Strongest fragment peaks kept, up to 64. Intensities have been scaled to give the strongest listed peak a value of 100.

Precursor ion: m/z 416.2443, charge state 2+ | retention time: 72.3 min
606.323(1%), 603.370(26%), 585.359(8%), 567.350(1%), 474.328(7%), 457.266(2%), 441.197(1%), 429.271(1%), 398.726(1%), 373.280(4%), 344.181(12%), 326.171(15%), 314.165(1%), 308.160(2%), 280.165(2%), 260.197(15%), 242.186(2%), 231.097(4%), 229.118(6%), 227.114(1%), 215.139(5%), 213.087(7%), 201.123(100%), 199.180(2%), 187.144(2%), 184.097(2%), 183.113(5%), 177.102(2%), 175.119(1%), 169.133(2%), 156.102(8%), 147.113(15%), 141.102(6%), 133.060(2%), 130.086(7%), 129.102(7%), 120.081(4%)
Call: DIETLIK
Confidence: 99%
Calculated mass: 830.4749 Da; Precursor error: -1.1 ppm; Bond coverage: 5 of 6; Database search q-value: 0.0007; Protein: acetylglutamate kinase (AXG93_2752s1960, A0A176VTP7); Species: Marchantia polymorpha; Observed mass: 830.474 Da; Order taken from the database: D1-I2
Fragment matches:
606.323(1%) <?>, 603.370(26%) <y5>, 585.359(8%) <y5-H2O>, 567.350(1%) <?>, 474.328(7%) <y4>, 457.266(2%) <int IETL>, 441.197(1%) <b4-H2O>, 429.271(1%) <?>, 398.726(1%) <?>, 373.280(4%) <y3>, 344.181(12%) <int IET>, 326.171(15%) <int IET-H2O>, 314.165(1%) <?>, 308.160(2%) <?>, 280.165(2%) <?>, 260.197(15%) <y2>, 242.186(2%) <y2-H2O>, 231.097(4%) <int ET>, 229.118(6%) <b2>, 227.114(1%) <?>, 215.139(5%) <int TL>, 213.087(7%) <int ET-H2O>, 201.123(100%) <a2>, 199.180(2%) <?>, 187.144(2%) <int TL-CO>, 184.097(2%) <?>, 183.113(5%) <?>, 177.102(2%) <?>, 175.119(1%) <?>, 169.133(2%) <?>, 156.102(8%) <?>, 147.113(15%) <y1>, 141.102(6%) <?>, 133.060(2%) <?>, 130.086(7%) <y1-NH3>, 129.102(7%) <y1-H2O>, 120.081(4%) <?>

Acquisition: Biological source: Marchantia polymorpha. The digesting enzyme was trypsin. How were the spectra acquired? On Orbitrap Exploris 480, using HCD.